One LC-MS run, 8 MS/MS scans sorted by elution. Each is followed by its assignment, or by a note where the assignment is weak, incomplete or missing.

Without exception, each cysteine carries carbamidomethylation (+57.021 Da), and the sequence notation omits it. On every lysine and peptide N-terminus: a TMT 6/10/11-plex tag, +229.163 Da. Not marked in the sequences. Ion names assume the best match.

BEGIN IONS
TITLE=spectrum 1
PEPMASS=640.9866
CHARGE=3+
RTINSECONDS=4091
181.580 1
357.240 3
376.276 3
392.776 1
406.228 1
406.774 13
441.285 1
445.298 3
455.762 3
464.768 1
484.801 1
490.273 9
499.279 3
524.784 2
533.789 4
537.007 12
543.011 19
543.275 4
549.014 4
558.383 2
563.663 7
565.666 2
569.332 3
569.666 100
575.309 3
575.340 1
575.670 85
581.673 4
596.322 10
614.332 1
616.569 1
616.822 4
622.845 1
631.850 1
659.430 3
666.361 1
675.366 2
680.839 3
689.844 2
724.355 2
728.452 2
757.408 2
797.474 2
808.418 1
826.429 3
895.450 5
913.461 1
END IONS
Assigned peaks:
y1 +K	376.276
y2 +S(ph)	543.275
y4 +TI	757.408
b3++ +KGS(ph)	406.228
b4++ +V	455.762
b5++ +S	499.279
b8++ +S(ph)TI	689.844
y2-H3PO4	445.298
y3-H3PO4	558.383
y4-H3PO4	659.430
y5-H3PO4	826.429
y6-H3PO4	913.461
b3-H3PO4++	357.240
b4-H3PO4++	406.774
b5-H2O++	490.273
b6-H3PO4++	533.789
b8-H2O++	680.839
b9-H3PO4++	724.355
Match: KGS(ph)VSS(ph)TIS(ph)K - toss-up; KGS(ph)VS(ph)STIS(ph)K - long shot
These differ only in where the modification sits.

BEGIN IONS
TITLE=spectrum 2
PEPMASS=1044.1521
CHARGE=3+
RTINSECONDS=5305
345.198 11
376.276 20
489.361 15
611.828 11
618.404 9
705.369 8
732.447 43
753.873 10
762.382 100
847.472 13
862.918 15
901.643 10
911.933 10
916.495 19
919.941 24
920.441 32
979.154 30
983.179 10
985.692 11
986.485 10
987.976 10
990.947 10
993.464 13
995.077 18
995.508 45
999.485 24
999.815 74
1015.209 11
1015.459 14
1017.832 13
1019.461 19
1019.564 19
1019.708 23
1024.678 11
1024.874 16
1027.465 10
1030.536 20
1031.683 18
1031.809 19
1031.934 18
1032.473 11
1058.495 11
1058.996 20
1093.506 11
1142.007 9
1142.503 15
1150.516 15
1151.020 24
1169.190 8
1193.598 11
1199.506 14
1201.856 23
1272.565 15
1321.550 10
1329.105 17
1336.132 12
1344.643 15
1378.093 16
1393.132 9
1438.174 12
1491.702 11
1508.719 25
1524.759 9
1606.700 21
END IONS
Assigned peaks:
y1 +K	376.276
y2 +I	489.361
y3 +E	618.404
y4 +N	732.447
y5 +D	847.472
y11	1606.700
y18++	1393.132
b1 +D	345.198
b6++	611.828
b8++ +WD	762.382
b10++ +SN	862.918
b11++ +N	919.941
b13++ +YN	1058.495
b15++ +S(ph)D	1199.506
y6-H3PO4	916.495
y7-H3PO4	1030.536
y8-H3PO4	1193.598
y11-H3PO4	1508.719
y15-H3PO4++	1019.461
b8-NH3++	753.873
b15-H3PO4++	1150.516
b11++ iso1	920.441
b13++ iso1	1058.996
b15-H3PO4++ iso1	1151.020
Match: DKYENNWDSNNYNS(ph)DNEIK at M+1 - near certain

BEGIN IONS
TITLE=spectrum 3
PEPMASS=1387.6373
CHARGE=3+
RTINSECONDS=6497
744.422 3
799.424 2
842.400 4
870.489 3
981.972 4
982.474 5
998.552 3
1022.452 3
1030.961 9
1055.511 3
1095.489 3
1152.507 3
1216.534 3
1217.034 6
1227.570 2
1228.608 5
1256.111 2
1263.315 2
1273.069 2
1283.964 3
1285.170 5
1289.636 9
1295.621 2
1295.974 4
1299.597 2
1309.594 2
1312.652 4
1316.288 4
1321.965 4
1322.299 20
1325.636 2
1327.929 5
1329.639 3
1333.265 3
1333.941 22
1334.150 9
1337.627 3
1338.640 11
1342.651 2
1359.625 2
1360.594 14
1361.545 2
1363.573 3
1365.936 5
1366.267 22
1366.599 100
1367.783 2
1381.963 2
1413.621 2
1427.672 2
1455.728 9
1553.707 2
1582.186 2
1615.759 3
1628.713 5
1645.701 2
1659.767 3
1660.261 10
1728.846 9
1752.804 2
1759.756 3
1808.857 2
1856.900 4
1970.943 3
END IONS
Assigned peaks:
y5	842.400
y7 +NV	1055.511
y10 +DNE	1413.621
y12 +SQ	1628.713
y16++	1030.961
y17++ +E	1095.489
y18++ +N	1152.507
y19++ +Q	1216.534
y20++ +I	1273.069
y26++	1645.701
b6	870.489
b7 +Q	998.552
b9 +DD	1228.608
b10 +N	1342.651
b11 +L	1455.728
b12 +C	1615.759
b13 +I	1728.846
b14 +Q	1856.900
b15 +N	1970.943
y5-H3PO4	744.422
y16-H3PO4++	981.972
y16-NH3++	1022.452
y16-H3PO4++ iso1	982.474
y19++ iso1	1217.034
Match: GDQLNIQDDNLCIQNEPTSFSQDNENVNAS(ph)NK at M+1 - very likely

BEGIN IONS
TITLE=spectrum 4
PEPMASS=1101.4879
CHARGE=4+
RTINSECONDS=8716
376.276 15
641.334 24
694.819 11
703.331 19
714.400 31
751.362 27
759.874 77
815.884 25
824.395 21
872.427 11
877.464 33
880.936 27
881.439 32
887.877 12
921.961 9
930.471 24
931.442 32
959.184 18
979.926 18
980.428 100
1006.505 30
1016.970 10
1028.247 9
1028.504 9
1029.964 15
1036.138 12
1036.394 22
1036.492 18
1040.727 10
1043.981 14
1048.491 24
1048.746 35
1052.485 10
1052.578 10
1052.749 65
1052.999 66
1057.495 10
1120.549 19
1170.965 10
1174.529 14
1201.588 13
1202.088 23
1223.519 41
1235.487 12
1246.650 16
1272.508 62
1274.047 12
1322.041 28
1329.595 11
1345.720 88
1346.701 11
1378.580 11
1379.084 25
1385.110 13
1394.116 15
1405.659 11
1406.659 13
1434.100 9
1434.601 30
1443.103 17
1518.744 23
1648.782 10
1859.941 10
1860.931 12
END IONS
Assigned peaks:
y1 +K	376.276
y16++	1272.508
y17++ +V	1322.041
y18++ +I	1378.580
y19++ +E	1443.103
y29++++	979.926
b5	714.400
b6 +Y	877.464
b7 +E	1006.505
b8 +N	1120.549
b11 +GNN	1405.659
b12 +I	1518.744
b15 +EIV	1859.941
y10-H3PO4++	887.877
y14-NH3++	1170.965
y15-NH3++	1235.487
y16-H3PO4++	1223.519
y18-H3PO4++	1329.595
y19-H3PO4++	1394.116
y19-H2O++	1434.100
y19-NH3++	1434.601
y18++ iso1	1379.084
b11 iso1	1406.659
b15 iso1	1860.931
Match: EQGGLYENGNNIEIVGEENIES(ph)DIS(ph)S(ph)KDT(ph)NK - likely

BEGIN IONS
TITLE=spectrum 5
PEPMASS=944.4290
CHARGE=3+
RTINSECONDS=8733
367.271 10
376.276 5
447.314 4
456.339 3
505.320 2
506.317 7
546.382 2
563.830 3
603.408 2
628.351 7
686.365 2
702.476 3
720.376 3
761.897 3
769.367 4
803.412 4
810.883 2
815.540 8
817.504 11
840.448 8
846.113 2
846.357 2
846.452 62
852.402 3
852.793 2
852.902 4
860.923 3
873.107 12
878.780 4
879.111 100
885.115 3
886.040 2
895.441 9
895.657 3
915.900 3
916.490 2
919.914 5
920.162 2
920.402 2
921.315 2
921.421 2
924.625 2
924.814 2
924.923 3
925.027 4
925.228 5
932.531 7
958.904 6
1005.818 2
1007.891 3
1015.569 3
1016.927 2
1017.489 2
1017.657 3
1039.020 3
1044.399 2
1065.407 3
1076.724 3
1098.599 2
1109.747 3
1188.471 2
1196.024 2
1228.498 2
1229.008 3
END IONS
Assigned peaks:
y1 +K	376.276
y2++ +K	367.271
y4++ +YD	506.317
y5++ +D	563.830
y6++ +E	628.351
y8++ +S(ph)D	769.367
y11++ +DT(ph)T(ph)	1007.891
y12++ +D	1065.407
y14++ +FV	1188.471
b2 +II	456.339
b3 +F	603.408
b4 +V	702.476
b5 +D	817.504
b6 +D	932.531
b15++	1228.498
y8-H3PO4++	720.376
y9-H3PO4++	810.883
y11-H3PO4++	958.904
y15-H3PO4++	1196.024
b7-H3PO4	1015.569
b15++ iso1	1229.008
Match: IIFVDDT(ph)T(ph)S(ph)DEDYDKK - near certain

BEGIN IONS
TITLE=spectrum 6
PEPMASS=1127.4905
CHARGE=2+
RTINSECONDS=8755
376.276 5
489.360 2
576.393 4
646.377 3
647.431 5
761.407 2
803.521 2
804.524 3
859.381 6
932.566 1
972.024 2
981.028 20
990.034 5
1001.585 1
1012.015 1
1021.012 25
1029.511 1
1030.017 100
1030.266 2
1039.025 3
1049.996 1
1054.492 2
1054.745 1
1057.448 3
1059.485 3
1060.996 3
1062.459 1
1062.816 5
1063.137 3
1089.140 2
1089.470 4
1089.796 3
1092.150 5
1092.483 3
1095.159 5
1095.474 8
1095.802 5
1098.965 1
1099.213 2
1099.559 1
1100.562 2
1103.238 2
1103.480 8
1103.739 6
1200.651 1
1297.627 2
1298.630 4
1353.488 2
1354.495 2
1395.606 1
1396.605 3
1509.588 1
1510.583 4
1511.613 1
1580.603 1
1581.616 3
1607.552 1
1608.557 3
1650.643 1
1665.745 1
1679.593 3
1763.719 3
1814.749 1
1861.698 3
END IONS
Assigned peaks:
y1 +K	376.276
y2 +I	489.360
y3 +S	576.393
y4 +A	647.431
y6 +GV	803.521
y7 +E	932.566
y8 +S(ph)	1099.559
y10 +S(ph)E	1395.606
b5	859.381
b11	1607.552
y8-H3PO4	1001.585
y10-H3PO4	1297.627
b4-H3PO4	646.377
b5-H3PO4	761.407
b7-H3PO4	1057.448
b9-H3PO4	1353.488
b11-H3PO4	1509.588
b12-H3PO4	1580.603
y6 iso1	804.524
y10-H3PO4 iso1	1298.630
b9-H3PO4 iso1	1354.495
Match: IGYT(ph)DS(ph)ES(ph)EGVASIK - very likely

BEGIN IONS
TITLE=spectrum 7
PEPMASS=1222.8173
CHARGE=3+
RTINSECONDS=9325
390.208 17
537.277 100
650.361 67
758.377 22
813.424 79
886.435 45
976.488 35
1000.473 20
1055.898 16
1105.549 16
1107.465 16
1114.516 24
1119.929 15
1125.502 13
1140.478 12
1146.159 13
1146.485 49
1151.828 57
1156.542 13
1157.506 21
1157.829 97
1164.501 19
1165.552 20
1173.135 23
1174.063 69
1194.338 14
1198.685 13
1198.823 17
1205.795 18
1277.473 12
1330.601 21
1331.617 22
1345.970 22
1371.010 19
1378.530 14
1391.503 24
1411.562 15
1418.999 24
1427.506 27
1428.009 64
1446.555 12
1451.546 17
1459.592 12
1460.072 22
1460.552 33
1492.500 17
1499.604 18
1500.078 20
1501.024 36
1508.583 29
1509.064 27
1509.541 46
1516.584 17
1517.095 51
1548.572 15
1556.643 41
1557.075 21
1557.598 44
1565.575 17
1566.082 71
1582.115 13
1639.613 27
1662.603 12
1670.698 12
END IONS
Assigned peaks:
y3 +TNR	390.208
y4 +F	537.277
y5 +I	650.361
y6 +Y	813.424
y7 +Y	976.488
y16++	1055.898
y17++ +Q	1119.929
b4	758.377
b5 +Q	886.435
b6 +N	1000.473
b7 +N	1114.516
b10 +S(ph)FQ	1556.643
b11 +N	1670.698
b9-H3PO4	1330.601
b9-NH3	1411.562
Match: NNNWQNNS(ph)FQNNSS(ph)ES(ph)NNQYYIFTNR - long shot; NNNWQNNS(ph)FQNNS(ph)SES(ph)NNQYYIFTNR - long shot; NNNWQNNS(ph)FQNNS(ph)S(ph)ESNNQYYIFTNR - long shot
These differ only in where the modification sits.

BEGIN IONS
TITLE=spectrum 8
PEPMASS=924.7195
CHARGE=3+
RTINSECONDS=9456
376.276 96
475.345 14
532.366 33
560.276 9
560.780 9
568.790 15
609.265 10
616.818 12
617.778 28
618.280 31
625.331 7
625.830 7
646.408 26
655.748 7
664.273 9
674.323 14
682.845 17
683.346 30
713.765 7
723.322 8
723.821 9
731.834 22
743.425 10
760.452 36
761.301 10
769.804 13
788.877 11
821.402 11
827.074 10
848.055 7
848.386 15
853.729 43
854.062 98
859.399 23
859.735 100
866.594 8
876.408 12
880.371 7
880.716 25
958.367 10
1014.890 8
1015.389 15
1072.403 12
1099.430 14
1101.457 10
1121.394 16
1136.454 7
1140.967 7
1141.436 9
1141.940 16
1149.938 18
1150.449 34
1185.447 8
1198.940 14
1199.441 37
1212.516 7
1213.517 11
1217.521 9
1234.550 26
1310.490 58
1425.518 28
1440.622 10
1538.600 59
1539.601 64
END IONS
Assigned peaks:
y1 +K	376.276
y2 +V	475.345
y3 +G	532.366
y4 +N	646.408
y5 +N	760.452
y8 +S(ph)CF	1234.550
y8++	617.778
y9++ +I	674.323
y10++ +D	731.834
b8	1310.490
b9 +D	1425.518
b10 +I	1538.600
y5-NH3	743.425
y8-NH3	1217.521
y8-H3PO4++	568.790
y8-NH3++	609.265
y9-H3PO4++	625.331
y10-H3PO4++	682.845
y10-NH3++	723.322
b7-H3PO4	1099.430
b8-H3PO4	1212.516
b10-H3PO4	1440.622
y8++ iso1	618.280
y9-H3PO4++ iso1	625.830
y10-NH3++ iso1	723.821
b10 iso1	1539.601
Match: EFNS(ph)NS(ph)EIDIS(ph)CFNNGVK - very likely

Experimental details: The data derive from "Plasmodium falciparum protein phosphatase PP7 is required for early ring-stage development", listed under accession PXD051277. The sample material stems from Plasmodium falciparum 3D7. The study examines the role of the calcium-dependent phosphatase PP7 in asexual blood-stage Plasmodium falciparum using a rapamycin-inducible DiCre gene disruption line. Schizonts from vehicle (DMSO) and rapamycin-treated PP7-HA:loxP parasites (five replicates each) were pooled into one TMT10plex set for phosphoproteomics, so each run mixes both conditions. Saponin-lysed schizont pellets, urea lysis, LysC/trypsin digestion, TMT10plex labelling and pooling, SMOAC (TiO2 then Fe-NTA) phosphopeptide enrichment, basic reversed-phase fractionation; Orbitrap Eclipse with HCD MS2 or SPS-MS3 acquisition. Experimental condition: strain: 3D7 DiCre PP7-HA:loxP; material: schizonts (saponin-lysed parasite pellet); medium: RPMI 1640 with Albumax II in human erythrocytes; extract: SMOAC phosphopeptide enrichment, basic reversed-phase fractionation; tmt channels: vehicle (DMSO) vs rapamycin-induced PP7 disruption, 5 each; fraction: fraction 4. Proteolysis: trypsin. Instrument: Orbitrap Eclipse (fragmentation by CID).